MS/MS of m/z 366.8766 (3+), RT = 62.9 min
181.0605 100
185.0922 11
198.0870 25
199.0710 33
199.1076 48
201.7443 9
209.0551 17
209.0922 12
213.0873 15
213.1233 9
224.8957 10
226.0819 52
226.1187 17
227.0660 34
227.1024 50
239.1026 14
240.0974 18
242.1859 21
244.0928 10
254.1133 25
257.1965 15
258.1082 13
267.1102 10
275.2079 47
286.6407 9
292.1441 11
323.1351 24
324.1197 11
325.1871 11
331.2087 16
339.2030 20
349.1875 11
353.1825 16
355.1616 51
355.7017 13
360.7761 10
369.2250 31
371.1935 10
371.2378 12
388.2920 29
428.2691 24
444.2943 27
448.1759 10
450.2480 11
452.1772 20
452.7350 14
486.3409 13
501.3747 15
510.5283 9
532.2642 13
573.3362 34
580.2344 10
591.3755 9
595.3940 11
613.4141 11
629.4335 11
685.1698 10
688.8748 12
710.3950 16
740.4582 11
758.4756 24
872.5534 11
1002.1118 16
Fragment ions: 275.21 y2+ +KK, 388.29 y3+ +L, 501.37 y4+ +L, 629.43 y5+ +Q, 758.48 y6+ +E, 428.27 y7++ +P, 244.09 b2+ +QD, 257.20 y2-H2O+, 226.08 b2-H2O+, 227.07 b2-NH3+, 323.14 b3-H2O+, 324.12 b3-NH3+, 452.18 b4-H2O+, 580.23 b5-H2O+, 353.18 internal EQL-H2O, 355.16 internal PEQ, 371.19 internal EQL
Top candidate: QDPEQLLKK (99%)
Modified residues: none
Formula: C48H83N13O16
Error: -0.1 ppm
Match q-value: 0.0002
Protein: GTP cyclohydrolase 1 (folE, Q8KEA8)
Location: 84-92
Protein's organism: Chlorobaculum tepidum

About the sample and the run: Sample: Chlorobaculum tepidum TLS. Digestion was done with trypsin. MS/MS fragmentation: HCD.